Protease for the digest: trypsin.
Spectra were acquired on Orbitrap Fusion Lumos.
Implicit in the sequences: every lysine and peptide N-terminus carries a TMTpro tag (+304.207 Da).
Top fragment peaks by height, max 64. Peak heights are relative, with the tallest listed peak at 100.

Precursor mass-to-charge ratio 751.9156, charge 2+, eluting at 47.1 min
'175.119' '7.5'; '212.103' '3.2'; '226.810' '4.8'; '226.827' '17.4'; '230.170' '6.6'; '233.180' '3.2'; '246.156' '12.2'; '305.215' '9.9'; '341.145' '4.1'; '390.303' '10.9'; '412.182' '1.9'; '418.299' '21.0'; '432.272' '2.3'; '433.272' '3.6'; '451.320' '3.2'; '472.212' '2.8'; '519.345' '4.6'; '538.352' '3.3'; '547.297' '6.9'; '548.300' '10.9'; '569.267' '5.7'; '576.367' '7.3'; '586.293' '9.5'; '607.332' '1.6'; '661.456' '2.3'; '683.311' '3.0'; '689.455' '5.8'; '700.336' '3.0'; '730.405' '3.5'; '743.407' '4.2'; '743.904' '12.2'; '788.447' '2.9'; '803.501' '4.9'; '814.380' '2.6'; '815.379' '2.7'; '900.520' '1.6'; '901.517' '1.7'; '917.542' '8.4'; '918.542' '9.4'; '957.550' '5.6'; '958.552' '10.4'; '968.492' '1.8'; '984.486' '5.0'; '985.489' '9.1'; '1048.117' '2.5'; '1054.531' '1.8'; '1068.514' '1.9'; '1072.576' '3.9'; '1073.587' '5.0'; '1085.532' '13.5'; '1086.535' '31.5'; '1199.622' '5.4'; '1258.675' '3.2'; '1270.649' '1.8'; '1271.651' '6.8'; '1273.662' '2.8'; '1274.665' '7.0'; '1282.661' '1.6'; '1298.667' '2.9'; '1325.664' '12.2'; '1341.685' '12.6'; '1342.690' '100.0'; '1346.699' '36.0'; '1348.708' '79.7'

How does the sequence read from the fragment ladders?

For precursor m/z 751.9156 and charge 2+: neutral mass 1501.817 Da.

Take water plus a proton (19.018) as the start and read the y series from the C-terminus:
y1 175.119: +156.101 = R
y2 246.156: +71.037 = A
y? 586.293: +340.137 = residues left unassigned
y? 700.336: +114.043 = N
y? 814.380: +114.044 = N
y? 984.486: +170.106 = possibly A + V, or G + L/I
y? 1085.532: +101.046 = T
From the last y ion to the intact peptide (MH+): 417.29 = L/I with the terminal +304.21

The b series goes from the N-terminus, and its starting value is a proton (1.007):
b1 418.299: +417.292 = L/I with the terminal +304.21
b2 519.345: +101.046 = T
b3 576.367: +57.022 = G
b4 689.455: +113.088 = L/I
b5 803.501: +114.046 = N
b6 917.542: +114.041 = N

These singly charged ions give only part of the sequence: LTGLNN<340.137>AR. L stands for leucine or isoleucine, which have the same mass.

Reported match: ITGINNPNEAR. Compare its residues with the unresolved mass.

- PNE: calculated 340.138, observed 340.137
Its calculated mass is 1501.817 Da, and the precursor gives 1501.817.

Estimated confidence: confident
What each peak is: b1 = 418.299, y10 = 1085.532, y2 = 246.156, a1 = 390.303, whole tag = 305.215, y5 = 586.293, b6 M+1 = 918.542, b6 = 917.542, y1 = 175.119, b3 = 576.367, b4 = 689.455, y5-NH3 = 569.267, y9 = 984.486, b5 = 803.501, b2 = 519.345, parent-NH3(2+) = 743.407, internal PNE = 341.145, y6-NH3 = 683.311, y6 = 700.336, y4-NH3 = 472.212, y7 M+1 = 815.379, y7 = 814.380, a4 = 661.456, internal PNEA = 412.182, y10-NH3 = 1068.514